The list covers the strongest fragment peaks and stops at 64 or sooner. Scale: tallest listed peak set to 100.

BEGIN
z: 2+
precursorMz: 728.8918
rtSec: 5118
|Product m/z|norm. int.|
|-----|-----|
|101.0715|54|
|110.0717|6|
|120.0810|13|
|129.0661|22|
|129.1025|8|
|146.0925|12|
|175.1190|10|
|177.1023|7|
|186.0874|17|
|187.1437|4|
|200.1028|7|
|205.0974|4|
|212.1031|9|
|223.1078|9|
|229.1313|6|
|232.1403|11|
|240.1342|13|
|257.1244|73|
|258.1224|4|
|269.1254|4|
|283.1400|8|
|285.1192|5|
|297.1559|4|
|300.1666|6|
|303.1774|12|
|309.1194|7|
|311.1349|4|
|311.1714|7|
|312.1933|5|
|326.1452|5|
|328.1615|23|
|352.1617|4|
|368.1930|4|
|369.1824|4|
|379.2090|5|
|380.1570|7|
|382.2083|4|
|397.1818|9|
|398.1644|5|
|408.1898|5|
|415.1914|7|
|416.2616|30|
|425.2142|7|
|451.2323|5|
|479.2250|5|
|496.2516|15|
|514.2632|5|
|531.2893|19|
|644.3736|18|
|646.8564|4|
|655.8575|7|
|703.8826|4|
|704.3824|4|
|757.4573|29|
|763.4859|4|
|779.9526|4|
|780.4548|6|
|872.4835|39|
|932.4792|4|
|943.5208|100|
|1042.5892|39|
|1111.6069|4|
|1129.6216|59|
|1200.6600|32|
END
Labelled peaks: 175.1190 = y1+ +R; 232.1403 = y2+ +G; 303.1774 = y3+ +A; 416.2616 = y4+ +L; 531.2893 = y5+ +D; 644.3736 = y6+ +L; 757.4573 = y7+ +L; 872.4835 = y8+ +D; 943.5208 = y9+ +A; 1042.5892 = y10+ +V; 1129.6216 = y11+ +S; 1200.6600 = y12+ +A; 129.0661 = b2+ +AG; 257.1244 = b3+ +Q; 328.1615 = b4+ +A; 415.1914 = b5+ +S; 514.2632 = b6+ +V; 1111.6069 = y11-H2O+; 655.8575 = y13-H2O++; 311.1349 = b4-NH3+; 397.1818 = b5-H2O+; 398.1644 = b5-NH3+; 496.2516 = b6-H2O+; 101.0715 = a2+; 229.1313 = a3+; 300.1666 = a4+; 186.0874 = int. GQ; 200.1028 = int. QA
Top candidate: AGQASVADLLDLAGR (confidence 99%)
Mods: none | Molecular formula: C61H105N19O22 | Mass error: +0.6 ppm | Species: Myxococcus xanthus | Precursor neutral mass: 1455.769 Da

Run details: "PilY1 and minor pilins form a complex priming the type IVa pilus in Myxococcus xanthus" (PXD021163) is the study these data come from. The specimen is from Myxococcus xanthus DK 1622. Experimental condition: strain: DK1622 derivative. Digestion: trypsin. Spectra from Q Exactive.